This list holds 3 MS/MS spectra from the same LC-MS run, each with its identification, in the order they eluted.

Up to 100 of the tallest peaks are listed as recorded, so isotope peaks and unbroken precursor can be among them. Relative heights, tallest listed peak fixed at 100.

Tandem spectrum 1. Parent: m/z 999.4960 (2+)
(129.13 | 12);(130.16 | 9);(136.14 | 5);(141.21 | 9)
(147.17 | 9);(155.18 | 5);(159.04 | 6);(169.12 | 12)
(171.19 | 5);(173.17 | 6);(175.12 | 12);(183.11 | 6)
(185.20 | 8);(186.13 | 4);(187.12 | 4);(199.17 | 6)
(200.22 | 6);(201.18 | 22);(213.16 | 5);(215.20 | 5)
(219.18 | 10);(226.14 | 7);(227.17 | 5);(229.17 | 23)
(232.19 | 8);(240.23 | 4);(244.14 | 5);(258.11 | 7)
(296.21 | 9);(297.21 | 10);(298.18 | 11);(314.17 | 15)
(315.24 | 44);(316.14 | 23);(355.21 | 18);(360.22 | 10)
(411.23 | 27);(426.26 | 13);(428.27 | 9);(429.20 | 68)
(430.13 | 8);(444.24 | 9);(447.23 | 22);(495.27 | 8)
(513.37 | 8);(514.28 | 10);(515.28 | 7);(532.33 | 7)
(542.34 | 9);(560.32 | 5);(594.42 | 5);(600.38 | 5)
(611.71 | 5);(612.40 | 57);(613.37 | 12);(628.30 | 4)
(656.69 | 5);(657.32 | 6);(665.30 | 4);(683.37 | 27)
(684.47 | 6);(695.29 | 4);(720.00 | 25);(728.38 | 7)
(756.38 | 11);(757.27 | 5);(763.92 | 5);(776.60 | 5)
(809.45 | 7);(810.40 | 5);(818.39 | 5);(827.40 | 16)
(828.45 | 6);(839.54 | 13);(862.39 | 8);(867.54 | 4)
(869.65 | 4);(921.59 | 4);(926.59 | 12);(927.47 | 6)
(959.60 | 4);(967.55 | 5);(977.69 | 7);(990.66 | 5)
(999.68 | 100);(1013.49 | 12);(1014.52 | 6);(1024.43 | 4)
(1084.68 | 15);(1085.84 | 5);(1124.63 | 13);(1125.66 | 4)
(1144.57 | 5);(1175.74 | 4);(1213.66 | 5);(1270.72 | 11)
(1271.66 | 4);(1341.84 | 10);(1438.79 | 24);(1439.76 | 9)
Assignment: LDMSIPAGEASSGVAPAEPAK (prob. 99%)
Bond coverage: 16 of 20; Neutral mass: 1996.977 Da; Order not shown by the fragments: L1-D2, G13-V14, P16-A17, P19-A20
Interpreted peaks:
129.13 y1-H2O
147.17 y1
201.18 a2
229.17 b2
297.21 y3-H2O
298.18 y3-NH3
315.24 y3
360.22 b3
426.26 y4-H2O
429.20 b4-H2O
430.13 b4-H2O 13C
444.24 y4
447.23 b4
532.33 a5
542.34 b5-H2O
560.32 b5
594.42 y6-H2O
612.40 y6
613.37 y6 13C
657.32 b6
683.37 y7
684.47 y7 13C
720.00 y16^2
728.38 b7
776.60 y17^2
839.54 y9
926.59 y10
927.47 y10 13C
967.55 b10-H2O
990.66 prec-H2O^2
1013.49 y11
1014.52 y11 13C
1084.68 y12
1085.84 y12 13C
1213.66 y13
1270.72 y14
1271.66 y14 13C
1341.84 y15
1438.79 y16
1439.76 y16 13C

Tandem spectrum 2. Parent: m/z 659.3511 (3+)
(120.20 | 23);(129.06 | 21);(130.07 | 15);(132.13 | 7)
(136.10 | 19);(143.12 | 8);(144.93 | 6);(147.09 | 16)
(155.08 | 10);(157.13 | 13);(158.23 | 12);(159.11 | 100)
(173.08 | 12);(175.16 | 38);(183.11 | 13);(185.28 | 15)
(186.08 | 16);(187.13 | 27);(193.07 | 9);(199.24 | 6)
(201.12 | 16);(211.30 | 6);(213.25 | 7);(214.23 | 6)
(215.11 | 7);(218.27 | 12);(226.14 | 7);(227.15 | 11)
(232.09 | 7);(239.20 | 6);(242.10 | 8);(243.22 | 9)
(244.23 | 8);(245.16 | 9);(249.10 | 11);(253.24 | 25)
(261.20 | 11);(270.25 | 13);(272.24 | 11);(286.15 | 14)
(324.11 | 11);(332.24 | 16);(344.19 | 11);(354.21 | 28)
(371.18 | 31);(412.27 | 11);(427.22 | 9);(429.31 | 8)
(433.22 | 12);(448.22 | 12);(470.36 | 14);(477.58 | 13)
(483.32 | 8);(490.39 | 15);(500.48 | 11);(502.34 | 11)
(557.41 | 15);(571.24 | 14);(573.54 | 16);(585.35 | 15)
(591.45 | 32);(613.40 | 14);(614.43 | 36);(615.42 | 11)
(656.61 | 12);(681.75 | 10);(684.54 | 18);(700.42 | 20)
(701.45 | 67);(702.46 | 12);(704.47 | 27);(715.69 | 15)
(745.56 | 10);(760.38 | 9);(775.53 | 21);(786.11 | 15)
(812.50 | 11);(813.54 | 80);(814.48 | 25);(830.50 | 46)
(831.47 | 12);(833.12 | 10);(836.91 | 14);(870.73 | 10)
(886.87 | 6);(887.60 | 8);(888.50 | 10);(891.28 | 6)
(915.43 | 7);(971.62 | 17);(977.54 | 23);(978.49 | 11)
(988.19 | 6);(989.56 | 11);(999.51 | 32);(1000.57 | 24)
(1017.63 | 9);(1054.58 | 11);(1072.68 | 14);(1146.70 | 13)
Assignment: LRPFVAEWFESGSVPVR (prob. 99%)
Bond coverage: 12 of 16; Neutral mass: 1975.031 Da; Order not shown by the fragments: L1-R2, P3-V5, P15-V16
Interpreted peaks:
120.20 imm. F
157.13 y1-H2O
159.11 imm. W
175.16 y1
253.24 b2-NH3
270.25 b2
371.18 y3
470.36 y4
500.48 b8^2
557.41 y5
613.40 b5
614.43 y6
615.42 y6 13C
684.54 b6
701.45 y7
702.46 y7 13C
813.54 b7
814.48 b7 13C
830.50 y8
831.47 y8 13C
977.54 y9
978.49 y9 13C
999.51 b8
1000.57 b8 13C
1146.70 b9

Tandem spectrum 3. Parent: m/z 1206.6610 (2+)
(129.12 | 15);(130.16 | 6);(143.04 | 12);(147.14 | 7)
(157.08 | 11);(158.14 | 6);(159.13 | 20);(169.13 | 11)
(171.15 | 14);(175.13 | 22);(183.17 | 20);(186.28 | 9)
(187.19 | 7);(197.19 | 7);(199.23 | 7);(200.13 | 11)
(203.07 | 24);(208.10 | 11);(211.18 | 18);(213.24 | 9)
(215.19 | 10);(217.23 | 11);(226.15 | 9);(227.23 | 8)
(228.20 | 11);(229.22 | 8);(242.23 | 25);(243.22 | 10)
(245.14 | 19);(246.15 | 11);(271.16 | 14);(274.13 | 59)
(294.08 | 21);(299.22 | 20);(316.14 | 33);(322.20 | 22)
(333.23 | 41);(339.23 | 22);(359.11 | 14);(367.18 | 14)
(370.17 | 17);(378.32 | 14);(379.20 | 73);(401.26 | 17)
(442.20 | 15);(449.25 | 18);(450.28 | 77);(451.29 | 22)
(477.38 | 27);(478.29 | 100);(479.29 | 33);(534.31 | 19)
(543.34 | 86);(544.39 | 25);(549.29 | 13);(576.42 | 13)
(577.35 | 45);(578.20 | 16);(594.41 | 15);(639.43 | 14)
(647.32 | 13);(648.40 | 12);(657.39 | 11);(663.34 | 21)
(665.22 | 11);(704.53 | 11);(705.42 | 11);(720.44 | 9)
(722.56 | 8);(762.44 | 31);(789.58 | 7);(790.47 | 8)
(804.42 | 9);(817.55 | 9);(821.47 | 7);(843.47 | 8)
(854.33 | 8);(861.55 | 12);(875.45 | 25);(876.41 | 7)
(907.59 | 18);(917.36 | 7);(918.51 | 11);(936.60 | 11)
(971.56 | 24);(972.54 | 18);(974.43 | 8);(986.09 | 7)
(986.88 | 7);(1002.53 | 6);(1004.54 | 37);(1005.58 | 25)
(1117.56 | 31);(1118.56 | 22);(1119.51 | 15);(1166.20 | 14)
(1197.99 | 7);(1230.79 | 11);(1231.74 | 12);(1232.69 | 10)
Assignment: QPLGVVAGITPFNFPAM(+15.99)IPLWK (prob. 99%)
Bond coverage: 11 of 21; Neutral mass: 2411.307 Da; Order not shown by the fragments: Q1-P2, G4-V6, A7-G8, P11-F12, N13-F14, P15-I18, P19-L20
Interpreted peaks:
129.12 y1-H2O
147.14 y1
159.13 imm. W
208.10 b2-H2O
226.15 b2
316.14 y2-NH3
322.20 b3-NH3
333.23 y2
339.23 b3
378.32 b4-H2O
379.20 b4-NH3
477.38 b5-H2O
478.29 b5-NH3
479.29 b5-NH3 13C
543.34 y4
544.39 y4 13C
576.42 b6-H2O
577.35 b6-NH3
578.20 b6-NH3 13C
594.41 b6
639.43 y5-NH3
647.32 b7-H2O
705.42 b8-NH3
722.56 b8
789.58 y13^2
817.55 b9-H2O
918.51 b10-H2O
936.60 b10
971.56 y8
972.54 y8 13C
1232.69 y10

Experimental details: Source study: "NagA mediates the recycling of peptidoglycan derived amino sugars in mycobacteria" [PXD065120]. Organism of origin: Mycolicibacterium smegmatis. Recorded for this sample: material: whole cells; medium: Middlebrook 7H9; time: mid-exponential phase (OD600 0.8); genotype: wild type. Peptides were produced with trypsin as the protease. What were the spectra measured on? Orbitrap Fusion. Fragment masses are of low resolution, good to about 0.5 m/z.